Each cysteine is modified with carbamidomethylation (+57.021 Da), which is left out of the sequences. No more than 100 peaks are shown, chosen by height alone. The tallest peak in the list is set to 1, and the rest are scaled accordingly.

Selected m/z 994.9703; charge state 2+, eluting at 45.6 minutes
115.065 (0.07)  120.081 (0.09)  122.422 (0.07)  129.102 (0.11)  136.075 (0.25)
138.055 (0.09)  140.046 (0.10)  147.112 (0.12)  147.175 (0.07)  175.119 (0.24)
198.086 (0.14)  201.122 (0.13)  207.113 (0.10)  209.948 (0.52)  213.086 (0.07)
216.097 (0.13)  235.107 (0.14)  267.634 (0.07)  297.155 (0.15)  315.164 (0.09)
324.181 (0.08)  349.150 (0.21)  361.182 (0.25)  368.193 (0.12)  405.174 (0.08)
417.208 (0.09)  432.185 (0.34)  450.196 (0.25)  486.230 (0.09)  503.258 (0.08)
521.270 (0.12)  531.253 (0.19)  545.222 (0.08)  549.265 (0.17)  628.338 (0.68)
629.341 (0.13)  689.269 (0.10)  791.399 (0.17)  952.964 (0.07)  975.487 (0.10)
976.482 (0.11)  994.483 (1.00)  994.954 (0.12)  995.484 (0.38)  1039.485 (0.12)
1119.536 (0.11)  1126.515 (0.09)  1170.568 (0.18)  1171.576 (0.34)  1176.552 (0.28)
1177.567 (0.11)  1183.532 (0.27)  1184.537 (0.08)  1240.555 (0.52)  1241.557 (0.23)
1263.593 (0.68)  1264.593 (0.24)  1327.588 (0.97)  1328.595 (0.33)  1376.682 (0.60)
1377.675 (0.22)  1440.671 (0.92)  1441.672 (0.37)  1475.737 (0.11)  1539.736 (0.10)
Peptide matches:
1) YANTVLSGGSTM[Oxidation]YPGIADR (99%)
Precursor mass error: -2.5 ppm | Termini: one end was not made by the enzyme | Order taken from the database: Y1-A2, T11-M12, P14-I16, A17-D18
Explained peaks:
175.119,y1 +R
361.182,y3 +AD
628.338,y6 +PGI
791.399,y7 +Y
1039.485,y9 +TM[Oxidation]
1126.515,y10 +S
1183.532,y11 +G
1240.555,y12 +G
1327.588,y13 +S
1440.671,y14 +L
1539.736,y15 +V
235.107,b2 +YA
349.150,b3 +N
450.196,b4 +T
549.265,b5 +V
975.487,y9-CH4SO
1119.536,y11-CH4SO
1176.552,y12-CH4SO
1263.593,y13-CH4SO
1376.682,y14-CH4SO
1475.737,y15-CH4SO
432.185,b4-H2O
531.253,b5-H2O
207.113,a2
521.270,a5
198.086,internal NT-H2O
201.122,internal TV
216.097,internal NT
297.155,internal NTV-H2O
315.164,internal NTV
136.075,imm(Y)
629.341,y6 M+1
976.482,y9-CH4SO M+1
1184.537,y11 M+1
1241.557,y12 M+1
1264.593,y13-CH4SO M+1
1328.595,y13 M+1
1377.675,y14-CH4SO M+1
1441.672,y14 M+1

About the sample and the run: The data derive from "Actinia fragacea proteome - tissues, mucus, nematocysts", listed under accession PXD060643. Biological source: Actinia fragacea. Recorded for this sample: extract: SDT buffer protein extract, trypsin digest. Proteolytic enzyme: trypsin. Analysis was carried out on Q Exactive HF.